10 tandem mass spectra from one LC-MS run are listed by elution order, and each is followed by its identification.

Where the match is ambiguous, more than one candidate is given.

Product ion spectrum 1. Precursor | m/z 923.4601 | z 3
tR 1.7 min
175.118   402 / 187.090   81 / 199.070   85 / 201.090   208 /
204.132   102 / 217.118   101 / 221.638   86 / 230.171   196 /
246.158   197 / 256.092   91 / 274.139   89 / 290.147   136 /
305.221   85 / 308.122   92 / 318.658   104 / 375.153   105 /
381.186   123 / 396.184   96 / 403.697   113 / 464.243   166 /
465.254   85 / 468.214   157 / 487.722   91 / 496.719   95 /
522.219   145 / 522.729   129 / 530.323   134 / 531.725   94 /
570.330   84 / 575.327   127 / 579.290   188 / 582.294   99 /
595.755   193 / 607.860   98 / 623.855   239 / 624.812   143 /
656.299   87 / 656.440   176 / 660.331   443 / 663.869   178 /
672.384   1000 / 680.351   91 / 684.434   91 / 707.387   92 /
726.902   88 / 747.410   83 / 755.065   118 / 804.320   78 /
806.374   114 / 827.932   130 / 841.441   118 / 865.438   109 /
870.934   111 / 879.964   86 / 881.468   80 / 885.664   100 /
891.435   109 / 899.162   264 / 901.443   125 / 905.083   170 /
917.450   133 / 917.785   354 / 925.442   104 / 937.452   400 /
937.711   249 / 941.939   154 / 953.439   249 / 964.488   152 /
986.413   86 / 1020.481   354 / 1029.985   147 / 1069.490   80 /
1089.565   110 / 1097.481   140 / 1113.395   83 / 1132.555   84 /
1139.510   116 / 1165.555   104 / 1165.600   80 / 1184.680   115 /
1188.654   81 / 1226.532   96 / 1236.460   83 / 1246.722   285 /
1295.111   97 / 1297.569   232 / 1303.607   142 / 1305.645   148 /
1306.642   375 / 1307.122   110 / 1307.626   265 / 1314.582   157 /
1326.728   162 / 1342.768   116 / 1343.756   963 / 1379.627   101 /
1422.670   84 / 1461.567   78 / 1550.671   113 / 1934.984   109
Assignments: y1 at 175.118; y2 at 246.158; internal-TGSE at 375.153; b1 at 465.254; y8 2+ at 575.327; b2 at 579.290; y9 2+ at 623.855; y6 at 660.331; y10-NH3 2+ at 663.869; y10 2+ at 672.384; internal-PPGK[+304.2071] at 684.434; b5-H2O at 806.374; y13-NH3 2+ at 827.932; y14 2+ at 879.964; prec-H2O 3+ at 917.450; prec-NH3 3+ at 917.785; a6 at 925.442; b6 at 953.439; y16-NH3 2+ at 964.488; a8 at 1069.490; b8 at 1097.481; b9 at 1226.532; y9 at 1246.722; b10 at 1297.569; y10-NH3 at 1326.728; y10 at 1343.756
Peptide call: [+304.2071]-C[+57.0215]NTGSEGSEAQPPGK[+304.2071]PSTEAR (very strong, 99%)
Matched intensity: 40%
Cleavages seen: 13 of 20

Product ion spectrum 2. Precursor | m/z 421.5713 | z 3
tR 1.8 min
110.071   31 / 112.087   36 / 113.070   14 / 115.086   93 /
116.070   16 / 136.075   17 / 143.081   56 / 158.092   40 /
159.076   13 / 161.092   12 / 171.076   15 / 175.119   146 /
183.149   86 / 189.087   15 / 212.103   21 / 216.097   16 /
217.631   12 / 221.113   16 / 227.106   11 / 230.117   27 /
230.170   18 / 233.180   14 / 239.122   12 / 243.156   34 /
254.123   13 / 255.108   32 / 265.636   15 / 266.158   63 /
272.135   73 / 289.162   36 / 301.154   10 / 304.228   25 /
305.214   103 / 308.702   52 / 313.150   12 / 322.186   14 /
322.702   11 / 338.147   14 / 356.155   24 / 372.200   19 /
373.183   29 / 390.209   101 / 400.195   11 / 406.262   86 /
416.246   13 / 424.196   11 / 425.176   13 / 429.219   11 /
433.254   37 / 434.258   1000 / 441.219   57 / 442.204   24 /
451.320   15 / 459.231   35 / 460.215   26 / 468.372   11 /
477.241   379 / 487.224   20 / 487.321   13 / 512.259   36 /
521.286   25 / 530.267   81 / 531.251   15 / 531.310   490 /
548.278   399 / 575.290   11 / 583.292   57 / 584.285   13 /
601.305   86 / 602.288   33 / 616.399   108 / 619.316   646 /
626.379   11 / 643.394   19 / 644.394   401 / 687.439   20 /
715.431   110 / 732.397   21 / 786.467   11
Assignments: immonium R-NH3 at 112.087; internal-AA-CO at 115.086; internal-AA at 143.081; y1-NH3 at 158.092; internal-AS at 159.076; internal-ST-CO at 161.092; internal-ST-H2O at 171.076; y1 at 175.119; internal-ST at 189.087; internal-TN at 216.097; y4-H2O 2+ at 230.117; y4 2+ at 239.122; y5-H2O 2+ at 265.636; y2-NH3 at 272.135; y2 at 289.162; y6-H2O 2+ at 301.154; cleaved tag at 305.214; y3-H2O at 372.200; y3-NH3 at 373.183; y3 at 390.209; a1 at 406.262; b1 at 434.258; y4-H2O at 459.231; y4-NH3 at 460.215; y4 at 477.241; y5-H2O at 530.267; y5-NH3 at 531.251; b2 at 531.310; y5 at 548.278; y6-H2O at 601.305; y6-NH3 at 602.288; a3 at 616.399; y6 at 619.316; b3-H2O at 626.379; b3 at 644.394; a4 at 687.439; b4 at 715.431; y7 at 732.397; b5 at 786.467
Peptide call: [+304.2071]-EPIAASTNR (very strong, 99%)
Matched intensity: 84%
Cleavages seen: 8 of 8

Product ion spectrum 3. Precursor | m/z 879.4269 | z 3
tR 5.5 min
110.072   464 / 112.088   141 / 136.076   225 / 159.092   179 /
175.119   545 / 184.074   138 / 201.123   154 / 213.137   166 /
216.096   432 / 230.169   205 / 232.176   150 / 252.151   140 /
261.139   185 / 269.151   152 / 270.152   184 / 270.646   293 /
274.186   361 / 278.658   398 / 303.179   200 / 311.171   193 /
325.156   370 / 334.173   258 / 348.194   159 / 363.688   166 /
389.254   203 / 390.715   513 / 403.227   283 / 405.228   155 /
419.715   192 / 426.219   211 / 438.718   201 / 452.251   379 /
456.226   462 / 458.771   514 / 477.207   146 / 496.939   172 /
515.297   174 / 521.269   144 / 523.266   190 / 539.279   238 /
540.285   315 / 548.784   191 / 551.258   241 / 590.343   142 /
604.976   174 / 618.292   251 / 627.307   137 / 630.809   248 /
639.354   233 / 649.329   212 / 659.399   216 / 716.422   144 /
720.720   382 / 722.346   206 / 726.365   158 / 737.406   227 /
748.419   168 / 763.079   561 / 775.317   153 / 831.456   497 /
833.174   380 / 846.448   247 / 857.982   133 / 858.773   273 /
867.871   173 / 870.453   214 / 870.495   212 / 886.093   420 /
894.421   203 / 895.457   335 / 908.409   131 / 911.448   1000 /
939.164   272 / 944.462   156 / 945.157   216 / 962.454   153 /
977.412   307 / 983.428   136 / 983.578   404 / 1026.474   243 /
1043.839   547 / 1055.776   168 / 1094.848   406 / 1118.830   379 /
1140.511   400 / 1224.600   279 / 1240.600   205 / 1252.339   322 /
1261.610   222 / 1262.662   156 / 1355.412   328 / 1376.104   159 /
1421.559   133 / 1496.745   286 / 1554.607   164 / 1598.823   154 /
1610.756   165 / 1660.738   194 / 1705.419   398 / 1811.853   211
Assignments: immonium H at 110.072; immonium R-NH3 at 112.088; immonium W at 159.092; y1 at 175.119; y4 2+ at 270.646; y2 at 274.186; y5 2+ at 363.688; y3 at 403.227; b1 at 452.251; y7 2+ at 456.226; b2-H2O at 521.269; y4-NH3 at 523.266; b2 at 539.279; y4 at 540.285; y10-H2O 2+ at 618.292; y10 2+ at 627.307; a3 at 639.354; b3-H2O at 649.329; b4-CH4SO at 716.422; y5 at 726.365; y7-NH3 at 894.421; b5 at 895.457; y7 at 911.448; y8 at 1026.474; y9 at 1140.511; b12 at 1496.745; y15-H2O at 1610.756
Peptide call: [+304.2071]-M[+15.9949]SQIDISSGSGLNDGQWHEVR (very strong, 99%)
Matched intensity: 31%
Cleavages seen: 12 of 20

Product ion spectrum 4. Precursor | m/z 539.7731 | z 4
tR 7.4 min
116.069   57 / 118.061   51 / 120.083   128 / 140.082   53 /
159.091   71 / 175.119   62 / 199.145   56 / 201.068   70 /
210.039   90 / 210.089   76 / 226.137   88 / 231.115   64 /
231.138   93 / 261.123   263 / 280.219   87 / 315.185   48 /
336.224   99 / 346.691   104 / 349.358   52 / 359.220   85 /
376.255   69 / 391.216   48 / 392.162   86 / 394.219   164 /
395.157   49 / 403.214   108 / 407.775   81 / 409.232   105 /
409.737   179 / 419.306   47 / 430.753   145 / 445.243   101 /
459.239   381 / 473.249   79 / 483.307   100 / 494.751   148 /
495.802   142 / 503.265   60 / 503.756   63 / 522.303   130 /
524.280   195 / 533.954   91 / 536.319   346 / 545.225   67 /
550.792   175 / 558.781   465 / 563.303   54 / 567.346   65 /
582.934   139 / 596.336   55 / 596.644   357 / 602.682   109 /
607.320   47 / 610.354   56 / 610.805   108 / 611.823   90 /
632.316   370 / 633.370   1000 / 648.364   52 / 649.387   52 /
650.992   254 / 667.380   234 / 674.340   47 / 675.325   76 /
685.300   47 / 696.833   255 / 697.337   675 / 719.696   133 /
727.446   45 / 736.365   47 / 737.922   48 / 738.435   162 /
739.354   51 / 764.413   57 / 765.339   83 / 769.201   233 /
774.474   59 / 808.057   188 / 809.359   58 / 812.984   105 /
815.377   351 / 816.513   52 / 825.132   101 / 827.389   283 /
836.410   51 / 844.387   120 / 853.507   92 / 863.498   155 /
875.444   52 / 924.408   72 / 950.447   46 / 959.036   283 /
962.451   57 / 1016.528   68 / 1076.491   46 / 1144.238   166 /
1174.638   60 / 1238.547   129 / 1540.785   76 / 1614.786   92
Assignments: immonium F at 120.083; y1 at 175.119; internal-MPY at 392.162; b5 2+ at 459.239; b6 2+ at 494.751; y4 at 536.319; b7 2+ at 558.781; b8 2+ at 632.316; y5 at 633.370; b3-NH3 at 674.340; b9 2+ at 696.833; y6 at 764.413; y7-H2O at 875.444
Peptide call: [+304.2071]-DRDPEAQFEMPYVVR (very strong, 99%)
Matched intensity: 26%
Cleavages seen: 8 of 14

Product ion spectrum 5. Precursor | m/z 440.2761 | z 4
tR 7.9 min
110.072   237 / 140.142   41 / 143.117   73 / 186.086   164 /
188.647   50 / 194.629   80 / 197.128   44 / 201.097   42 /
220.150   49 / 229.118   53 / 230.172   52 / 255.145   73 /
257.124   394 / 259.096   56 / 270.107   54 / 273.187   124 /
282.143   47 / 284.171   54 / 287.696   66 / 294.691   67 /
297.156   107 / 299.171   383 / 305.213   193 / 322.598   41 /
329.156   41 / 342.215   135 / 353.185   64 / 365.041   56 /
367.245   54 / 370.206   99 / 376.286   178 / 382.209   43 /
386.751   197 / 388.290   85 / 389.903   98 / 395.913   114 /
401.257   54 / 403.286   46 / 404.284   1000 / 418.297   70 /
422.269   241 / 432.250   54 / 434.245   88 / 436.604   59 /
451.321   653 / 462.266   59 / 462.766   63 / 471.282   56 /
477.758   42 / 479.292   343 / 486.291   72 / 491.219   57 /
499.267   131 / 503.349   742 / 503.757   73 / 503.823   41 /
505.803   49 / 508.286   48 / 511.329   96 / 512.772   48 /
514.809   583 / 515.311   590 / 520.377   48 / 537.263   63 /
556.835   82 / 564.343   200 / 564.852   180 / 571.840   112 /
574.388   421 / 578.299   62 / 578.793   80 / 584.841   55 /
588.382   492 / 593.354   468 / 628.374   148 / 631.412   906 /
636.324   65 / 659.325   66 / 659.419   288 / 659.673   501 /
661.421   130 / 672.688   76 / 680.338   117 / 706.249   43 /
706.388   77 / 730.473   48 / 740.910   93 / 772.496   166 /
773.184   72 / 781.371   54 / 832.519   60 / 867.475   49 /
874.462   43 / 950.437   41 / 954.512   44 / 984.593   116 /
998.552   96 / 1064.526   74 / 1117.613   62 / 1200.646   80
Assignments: immonium H at 110.072; internal-AN at 186.086; internal-ANA at 257.124; y2 2+ at 294.691; internal-NAL at 299.171; cleaved tag at 305.213; internal-ANAL at 370.206; a1 at 376.286; y4 2+ at 386.751; b1 at 404.284; y5 2+ at 422.269; y1 at 451.321; y6 2+ at 479.292; b2 at 503.349; y7 2+ at 514.809; y7 2+ M+1 at 515.311; y8 2+ at 564.343; b3 at 574.388; y2 at 588.382; y10 2+ at 628.374; b4 at 631.412; y3 at 659.419; b5 at 730.473; y4 at 772.496
Peptide call: [+304.2071]-VVAGVANALAHK[+304.2071] (very strong, 99%)
Matched intensity: 59%
Cleavages seen: 11 of 11

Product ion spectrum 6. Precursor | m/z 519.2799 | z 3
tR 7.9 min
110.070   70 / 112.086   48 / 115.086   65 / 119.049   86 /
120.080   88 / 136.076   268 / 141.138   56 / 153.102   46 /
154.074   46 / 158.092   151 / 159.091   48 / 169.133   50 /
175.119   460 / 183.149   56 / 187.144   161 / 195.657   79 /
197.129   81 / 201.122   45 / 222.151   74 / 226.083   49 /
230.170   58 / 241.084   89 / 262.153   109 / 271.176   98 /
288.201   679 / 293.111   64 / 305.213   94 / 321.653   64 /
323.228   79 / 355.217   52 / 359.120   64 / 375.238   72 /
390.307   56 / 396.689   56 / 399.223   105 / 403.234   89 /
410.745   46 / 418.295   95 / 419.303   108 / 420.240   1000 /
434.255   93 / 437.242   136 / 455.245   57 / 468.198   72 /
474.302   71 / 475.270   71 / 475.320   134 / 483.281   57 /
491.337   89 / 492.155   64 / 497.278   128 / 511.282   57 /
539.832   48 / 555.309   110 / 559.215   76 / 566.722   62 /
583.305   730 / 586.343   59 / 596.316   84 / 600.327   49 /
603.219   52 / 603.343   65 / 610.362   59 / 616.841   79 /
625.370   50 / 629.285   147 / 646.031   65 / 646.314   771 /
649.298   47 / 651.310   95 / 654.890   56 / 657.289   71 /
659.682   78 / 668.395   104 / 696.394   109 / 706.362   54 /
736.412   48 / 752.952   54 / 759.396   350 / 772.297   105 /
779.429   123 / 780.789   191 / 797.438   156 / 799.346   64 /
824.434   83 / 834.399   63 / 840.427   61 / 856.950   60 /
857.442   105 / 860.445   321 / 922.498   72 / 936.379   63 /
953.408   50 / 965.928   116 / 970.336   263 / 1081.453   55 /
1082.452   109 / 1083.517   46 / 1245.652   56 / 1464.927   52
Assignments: immonium R-NH3 at 112.086; immonium Y at 136.076; y1-NH3 at 158.092; y1 at 175.119; y2-NH3 at 271.176; y2 at 288.201; cleaved tag at 305.213; internal-NED at 359.120; y3 at 403.234; b1 at 420.240; a2 at 555.309; b2 at 583.305; y5-NH3 at 629.285; y5 at 646.314; a3 at 668.395; b3 at 696.394; y6 at 759.396; b4-H2O at 779.429; b4 at 797.438; y7 at 860.445
Peptide call: [+304.2071]-DYLTLNEDLR (very strong, 99%)
Matched intensity: 49%
Cleavages seen: 8 of 9

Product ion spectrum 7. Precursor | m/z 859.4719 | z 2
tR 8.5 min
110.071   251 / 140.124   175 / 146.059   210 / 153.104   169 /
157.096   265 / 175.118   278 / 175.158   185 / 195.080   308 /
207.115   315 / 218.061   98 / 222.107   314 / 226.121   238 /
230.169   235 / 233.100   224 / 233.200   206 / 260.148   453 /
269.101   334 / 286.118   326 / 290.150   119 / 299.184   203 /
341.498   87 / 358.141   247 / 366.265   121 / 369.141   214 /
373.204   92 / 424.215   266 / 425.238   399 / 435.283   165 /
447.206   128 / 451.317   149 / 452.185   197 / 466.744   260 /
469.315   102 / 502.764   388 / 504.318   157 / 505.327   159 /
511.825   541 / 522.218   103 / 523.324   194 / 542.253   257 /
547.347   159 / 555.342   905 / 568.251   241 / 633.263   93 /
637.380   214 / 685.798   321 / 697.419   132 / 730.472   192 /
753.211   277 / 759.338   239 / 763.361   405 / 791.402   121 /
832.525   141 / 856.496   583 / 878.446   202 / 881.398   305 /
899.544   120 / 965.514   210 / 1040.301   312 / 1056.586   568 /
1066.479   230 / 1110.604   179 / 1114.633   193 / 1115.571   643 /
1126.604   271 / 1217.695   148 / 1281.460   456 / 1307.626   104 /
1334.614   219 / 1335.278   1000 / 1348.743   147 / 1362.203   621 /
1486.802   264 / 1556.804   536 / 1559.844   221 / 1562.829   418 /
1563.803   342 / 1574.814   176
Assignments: y1 at 175.118; b2 at 547.347; b4 at 791.402; y9 at 856.496; y11 at 1056.586; b8-NH3 at 1115.571; b12 at 1486.802
Peptide call: [+304.2071]-LEDEAAAQALIGGR (strong, 90%)
Matched intensity: 12%
Cleavages seen: 6 of 13

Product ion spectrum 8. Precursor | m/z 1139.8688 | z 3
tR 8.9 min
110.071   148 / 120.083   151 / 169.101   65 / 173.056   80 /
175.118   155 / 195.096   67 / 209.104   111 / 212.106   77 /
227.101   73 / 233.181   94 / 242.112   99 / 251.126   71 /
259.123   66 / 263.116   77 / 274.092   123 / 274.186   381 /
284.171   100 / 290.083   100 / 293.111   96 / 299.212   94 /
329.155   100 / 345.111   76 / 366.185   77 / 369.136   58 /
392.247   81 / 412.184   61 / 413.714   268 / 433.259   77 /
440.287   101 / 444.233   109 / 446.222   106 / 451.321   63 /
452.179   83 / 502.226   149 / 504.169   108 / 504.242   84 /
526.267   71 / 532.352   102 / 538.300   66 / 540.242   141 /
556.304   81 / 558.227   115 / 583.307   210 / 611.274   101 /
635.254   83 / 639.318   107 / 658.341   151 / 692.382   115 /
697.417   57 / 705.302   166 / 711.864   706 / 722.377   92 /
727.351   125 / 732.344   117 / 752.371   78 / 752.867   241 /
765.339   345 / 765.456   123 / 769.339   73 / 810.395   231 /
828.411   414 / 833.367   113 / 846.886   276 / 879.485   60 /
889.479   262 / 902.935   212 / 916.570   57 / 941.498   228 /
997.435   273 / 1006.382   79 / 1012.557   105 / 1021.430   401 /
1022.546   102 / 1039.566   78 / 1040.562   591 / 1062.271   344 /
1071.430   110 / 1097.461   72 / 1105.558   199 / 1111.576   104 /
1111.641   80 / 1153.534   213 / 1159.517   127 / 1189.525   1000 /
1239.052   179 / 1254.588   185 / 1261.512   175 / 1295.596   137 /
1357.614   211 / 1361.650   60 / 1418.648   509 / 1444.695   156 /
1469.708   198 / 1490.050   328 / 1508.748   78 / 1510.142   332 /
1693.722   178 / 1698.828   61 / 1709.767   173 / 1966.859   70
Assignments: immonium H at 110.071; immonium F at 120.083; internal-DG at 173.056; y1 at 175.118; y2 at 274.186; internal-EY at 293.111; internal-PGEQ at 412.184; a1 at 440.287; y8-H2O 2+ at 502.226; y4 at 504.242; internal-PGEQGA at 540.242; internal-EYQH at 558.227; b2 at 583.307; b4 at 727.351; y12-NH3 2+ at 765.339; b5-H2O at 810.395; b5 at 828.411; y13-NH3 2+ at 846.886; b6 at 941.498; a7 at 1012.557; y8 at 1021.430; b7-H2O at 1022.546; b7 at 1040.562; y20 2+ at 1189.525; y21 2+ at 1239.052; b20-NH3 2+ at 1254.588; y22 2+ at 1295.596; y11 at 1418.648; b12 at 1508.748; y13 at 1709.767; y16 at 1966.859
Peptide call: [+304.2071]-YDGSTIVPGEQGAEYQHFIQQC[+57.0215]TDDVR (very strong, 99%)
Matched intensity: 44%
Cleavages seen: 13 of 26

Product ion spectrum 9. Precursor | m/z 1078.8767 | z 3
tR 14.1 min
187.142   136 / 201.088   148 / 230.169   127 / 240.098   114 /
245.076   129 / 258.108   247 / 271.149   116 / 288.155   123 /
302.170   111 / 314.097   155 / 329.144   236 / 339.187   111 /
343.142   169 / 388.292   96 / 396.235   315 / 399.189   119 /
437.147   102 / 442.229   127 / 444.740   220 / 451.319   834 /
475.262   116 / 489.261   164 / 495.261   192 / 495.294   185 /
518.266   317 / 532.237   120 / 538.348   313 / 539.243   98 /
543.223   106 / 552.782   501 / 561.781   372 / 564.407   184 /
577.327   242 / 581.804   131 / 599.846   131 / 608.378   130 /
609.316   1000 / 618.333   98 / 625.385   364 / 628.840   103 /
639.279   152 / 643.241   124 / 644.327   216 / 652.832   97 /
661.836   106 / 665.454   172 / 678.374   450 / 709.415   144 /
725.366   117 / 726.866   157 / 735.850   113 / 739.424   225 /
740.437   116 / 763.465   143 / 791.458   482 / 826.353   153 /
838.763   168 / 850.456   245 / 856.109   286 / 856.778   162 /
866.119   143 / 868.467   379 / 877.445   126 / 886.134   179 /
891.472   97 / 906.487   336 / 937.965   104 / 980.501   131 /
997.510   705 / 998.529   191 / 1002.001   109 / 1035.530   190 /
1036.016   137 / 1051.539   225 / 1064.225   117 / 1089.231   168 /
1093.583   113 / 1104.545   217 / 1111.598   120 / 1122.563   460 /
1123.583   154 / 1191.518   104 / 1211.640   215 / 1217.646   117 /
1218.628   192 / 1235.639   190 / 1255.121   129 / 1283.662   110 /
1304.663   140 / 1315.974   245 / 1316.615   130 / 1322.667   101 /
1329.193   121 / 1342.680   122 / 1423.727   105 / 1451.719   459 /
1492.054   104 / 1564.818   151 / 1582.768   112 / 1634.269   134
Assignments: internal-SLS at 288.155; internal-AEQ at 329.144; internal-LAEQ at 442.229; y1 at 451.319; y2 at 538.348; b3 at 577.327; y3 at 625.385; b4 at 678.374; y10-H2O 2+ at 726.866; y4 at 739.424; a5 at 763.465; b5 at 791.458; y5-H2O at 850.456; y5 at 868.467; b6 at 906.487; y6 at 997.510; b7 at 1035.530; y7-NH3 at 1093.583; b8-H2O at 1104.545; b8 at 1122.563; y8 at 1211.640; b9-H2O at 1217.646; b9-NH3 at 1218.628; b9 at 1235.639; b10-H2O at 1304.663; b10 at 1322.667; y9 at 1342.680; a11 at 1423.727; b11 at 1451.719; b12 at 1564.818; y11-NH3 at 1582.768
Peptide call: [+304.2071]-GSQTIDESLSELAEQMTIEENSSK[+304.2071] (very strong, 99%)
Matched intensity: 42%
Cleavages seen: 18 of 23

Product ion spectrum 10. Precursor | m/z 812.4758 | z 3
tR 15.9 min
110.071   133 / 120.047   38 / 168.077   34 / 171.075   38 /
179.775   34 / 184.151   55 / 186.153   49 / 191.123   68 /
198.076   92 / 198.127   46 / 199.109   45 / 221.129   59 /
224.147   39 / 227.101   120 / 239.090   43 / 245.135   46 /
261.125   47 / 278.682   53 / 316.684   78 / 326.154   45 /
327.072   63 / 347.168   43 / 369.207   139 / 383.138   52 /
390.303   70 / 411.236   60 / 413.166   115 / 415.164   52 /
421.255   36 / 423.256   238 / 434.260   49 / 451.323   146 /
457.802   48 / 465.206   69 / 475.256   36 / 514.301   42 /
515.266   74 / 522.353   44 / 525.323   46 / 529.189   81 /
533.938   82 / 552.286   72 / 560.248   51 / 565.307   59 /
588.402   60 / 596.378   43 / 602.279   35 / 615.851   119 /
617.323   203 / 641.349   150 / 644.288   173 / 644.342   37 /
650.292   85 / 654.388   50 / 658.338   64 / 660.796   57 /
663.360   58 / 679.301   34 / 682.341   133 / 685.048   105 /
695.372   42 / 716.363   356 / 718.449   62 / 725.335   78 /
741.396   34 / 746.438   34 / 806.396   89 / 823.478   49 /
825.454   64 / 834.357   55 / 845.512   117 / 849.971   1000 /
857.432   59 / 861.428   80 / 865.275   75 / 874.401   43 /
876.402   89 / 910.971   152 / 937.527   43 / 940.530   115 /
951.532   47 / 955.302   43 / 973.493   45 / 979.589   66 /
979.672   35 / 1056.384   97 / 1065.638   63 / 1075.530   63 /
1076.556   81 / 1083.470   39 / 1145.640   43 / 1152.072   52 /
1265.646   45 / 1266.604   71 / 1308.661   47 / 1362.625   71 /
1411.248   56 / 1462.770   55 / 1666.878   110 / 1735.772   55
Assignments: immonium H at 110.071; b1 at 434.260; y1 at 451.323; a5 at 718.449; b5 at 746.438; y5 at 823.478; b6 at 845.512; y6 at 951.532
Peptide call: [+304.2071]-EAIGAVIHYLLQVGSEK[+304.2071] (strong, 90%)
Matched intensity: 8%
Cleavages seen: 6 of 16

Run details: The biological material was derived from Homo sapiens. Experimental condition: run type: fraction series; material: spinal cord tissue; extract: high-pH reversed-phase peptide fraction; fraction: 56. Cleavage enzyme: trypsin. Which instrument and fragmentation? Orbitrap Astral and HCD.